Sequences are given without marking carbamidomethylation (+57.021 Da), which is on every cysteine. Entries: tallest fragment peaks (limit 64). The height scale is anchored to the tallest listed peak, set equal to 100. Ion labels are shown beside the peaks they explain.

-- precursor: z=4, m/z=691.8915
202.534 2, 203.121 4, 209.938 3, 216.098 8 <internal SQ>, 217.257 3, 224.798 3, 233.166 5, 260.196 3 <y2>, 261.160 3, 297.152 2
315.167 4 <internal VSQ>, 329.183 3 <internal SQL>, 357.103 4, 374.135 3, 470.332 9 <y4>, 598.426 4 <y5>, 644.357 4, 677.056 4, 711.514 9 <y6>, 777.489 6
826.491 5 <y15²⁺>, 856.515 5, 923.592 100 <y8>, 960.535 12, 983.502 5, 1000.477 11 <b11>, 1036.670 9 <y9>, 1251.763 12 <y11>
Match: VAISGWSAGGNLAMVVSQLPDIKPLIK (prob. 0.90)
Mods: none | Precursor mass error: +0.4 ppm | Explained intensity: 72% | Bonds covered: 9 of 26 | Protein: Alpha/beta hydrolase fold-3 domain-containing protein (SMACR_08407, A0A8S8ZLY1) | Organism: Sordaria macrospora | Neutral mass: 2763.537 Da

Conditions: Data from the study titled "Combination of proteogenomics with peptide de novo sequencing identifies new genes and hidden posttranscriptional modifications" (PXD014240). The sample comes from Sordaria macrospora. The sample: strain: R19027 (wild type); genotype: wild type; genome: PRJNA391581; material: mycelium; time: 7 days; medium: BMM liquid medium; method: trypsin digestion, pH 8. Cleavage enzyme: trypsin.